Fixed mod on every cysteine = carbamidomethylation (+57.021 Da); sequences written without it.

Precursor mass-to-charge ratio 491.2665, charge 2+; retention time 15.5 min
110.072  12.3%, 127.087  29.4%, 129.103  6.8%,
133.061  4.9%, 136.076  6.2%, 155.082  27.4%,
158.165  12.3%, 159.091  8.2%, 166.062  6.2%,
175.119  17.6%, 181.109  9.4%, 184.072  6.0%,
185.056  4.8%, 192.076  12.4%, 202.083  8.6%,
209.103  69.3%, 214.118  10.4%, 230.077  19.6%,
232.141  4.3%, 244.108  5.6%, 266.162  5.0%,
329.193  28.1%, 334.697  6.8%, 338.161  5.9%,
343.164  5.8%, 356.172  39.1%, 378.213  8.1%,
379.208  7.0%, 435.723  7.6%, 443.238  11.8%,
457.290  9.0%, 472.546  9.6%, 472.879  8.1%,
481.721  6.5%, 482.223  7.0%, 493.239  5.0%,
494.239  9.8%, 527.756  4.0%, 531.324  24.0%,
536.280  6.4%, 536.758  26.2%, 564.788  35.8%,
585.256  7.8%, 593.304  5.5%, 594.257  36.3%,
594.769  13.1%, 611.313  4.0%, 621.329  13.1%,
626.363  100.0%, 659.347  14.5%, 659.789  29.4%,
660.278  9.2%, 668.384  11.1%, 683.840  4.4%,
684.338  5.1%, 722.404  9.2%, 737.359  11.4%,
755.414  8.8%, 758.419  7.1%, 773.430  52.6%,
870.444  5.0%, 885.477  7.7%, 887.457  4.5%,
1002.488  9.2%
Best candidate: AHFPGPVTR
Chance of being right: 90%
Other candidates: none found
Molecular formula: C45H68N14O11
Backbone bonds with an ion: 3 of 8
Precursor neutral mass: 980.518 Da
Order not fixed by the main ion series: A1-H2, P4-T8
Ion assignments: 110.072 (Imm-H) | 175.119 (y1) | 181.109 (a2) | 209.103 (b2) | 338.161 (b3-H2O) | 356.172 (b3) | 378.213 (y7-H2O^2) | 626.363 (y6) | 755.414 (y7-H2O) | 773.430 (y7)

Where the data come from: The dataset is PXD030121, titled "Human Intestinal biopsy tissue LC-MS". Species of origin: Homo sapiens. Biopsy ground in liquid nitrogen, TCA/acetone precipitation, urea solubilisation, reduction/alkylation, trypsin digestion; EASY-nLC 1200 nanoflow LC, Orbitrap Exploris 480, label-free. Experimental condition: material: colon biopsy tissue; clinical group: severe ulcerative colitis; treatment: none (no infliximab history). The digesting enzyme was trypsin. How were the spectra acquired? On Orbitrap Exploris 480, using HCD.